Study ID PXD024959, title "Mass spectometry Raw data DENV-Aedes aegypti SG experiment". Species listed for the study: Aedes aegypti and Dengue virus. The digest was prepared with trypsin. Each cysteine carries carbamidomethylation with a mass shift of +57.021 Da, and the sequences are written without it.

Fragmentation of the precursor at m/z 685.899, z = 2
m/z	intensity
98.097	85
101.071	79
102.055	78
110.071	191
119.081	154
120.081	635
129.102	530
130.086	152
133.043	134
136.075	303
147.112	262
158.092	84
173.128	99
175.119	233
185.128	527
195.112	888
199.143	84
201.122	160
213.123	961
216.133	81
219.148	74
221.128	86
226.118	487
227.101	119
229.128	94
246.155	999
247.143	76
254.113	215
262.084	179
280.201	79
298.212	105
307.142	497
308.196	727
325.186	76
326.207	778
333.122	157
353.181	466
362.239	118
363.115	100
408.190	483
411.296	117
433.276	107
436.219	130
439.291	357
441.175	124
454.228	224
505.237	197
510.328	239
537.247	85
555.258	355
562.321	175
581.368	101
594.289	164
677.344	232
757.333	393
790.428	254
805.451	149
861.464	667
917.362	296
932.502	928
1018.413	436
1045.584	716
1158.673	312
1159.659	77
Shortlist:
  [+26.0157]-VSILAAIDEASKK (90%)
Modified residues: an acetaldehyde adduct on the N-terminus | Cleavages seen: 10 of 12 | Protein match: Apolipoprotein A-I (APOA1, P15497) | Position in protein: 249-261 | Measured neutral mass: 1369.783 Da | Order not fixed by the main ion series: V1-S2, S11-K12
Annotated peaks:
| m/z | ion |
|---|---|
| 98.097 | a1 |
| 102.055 | Imm-E |
| 129.102 | y1-H2O |
| 130.086 | y1-NH3 |
| 147.112 | y1 |
| 173.128 | int(SI-CO) |
| 185.128 | a2 |
| 195.112 | b2-H2O |
| 201.122 | int(SI) |
| 213.123 | b2 |
| 216.133 | int(SK) |
| 298.212 | a3 |
| 308.196 | b3-H2O |
| 326.207 | b3 |
| 362.239 | y3 |
| 411.296 | a4 |
| 433.276 | y4 |
| 439.291 | b4 |
| 510.328 | b5 |
| 562.321 | y5 |
| 581.368 | b6 |
| 677.344 | y6 |
| 790.428 | y7 |
| 861.464 | y8 |
| 932.502 | y9 |
| 1045.584 | y10 |
| 1158.673 | y11 |